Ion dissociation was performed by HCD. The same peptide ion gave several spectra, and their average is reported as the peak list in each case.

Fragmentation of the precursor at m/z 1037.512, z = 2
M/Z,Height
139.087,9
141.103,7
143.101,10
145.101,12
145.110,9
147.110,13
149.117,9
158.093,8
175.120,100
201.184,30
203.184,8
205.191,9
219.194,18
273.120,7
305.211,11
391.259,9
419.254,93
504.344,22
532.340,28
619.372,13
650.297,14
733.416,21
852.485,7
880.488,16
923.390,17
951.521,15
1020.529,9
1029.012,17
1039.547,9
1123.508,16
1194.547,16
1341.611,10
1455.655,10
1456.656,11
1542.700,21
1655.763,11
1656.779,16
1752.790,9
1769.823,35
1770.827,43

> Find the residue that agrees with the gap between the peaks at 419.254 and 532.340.
Subtraction gives 113.086, which matches the residue mass of leucine or isoleucine (L/I) (113.084).

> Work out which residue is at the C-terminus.
Arginine, i.e. R.

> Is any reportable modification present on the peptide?
Yes, namely an iTRAQ 8-plex tag on the N-terminus and carbamidomethylation on C12.

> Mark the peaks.
175.120,y1+
650.297,y5+
923.390,y8+
1123.508,y10+
1194.547,y11+
1341.611,y12+
1455.655,y13+
1542.700,y14+
1655.763,y15+
419.254,b1+
532.340,b2+
619.372,b3+
733.416,b4+
880.488,b5+
951.521,b6+
158.093,y1-NH3+
273.120,y2-NH3+
391.259,a1+
504.344,a2+
852.485,a5+
305.211,tag ion
1456.656,y13+ isotope
1656.779,y15+ isotope

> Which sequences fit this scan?
(itraq8)-NLSNFASLGSEC(cam)TVDR [99%]

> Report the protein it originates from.
Glyoxalase ElbB (elbB, P0ABU5), residues 100 to 115.

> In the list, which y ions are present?
y1, y5, y8, y10, y11, y12, y13, y14 and y15.

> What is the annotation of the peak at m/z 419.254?
The annotation at m/z 419.254 is b1+, which stands for the first residue (N), charge 1+.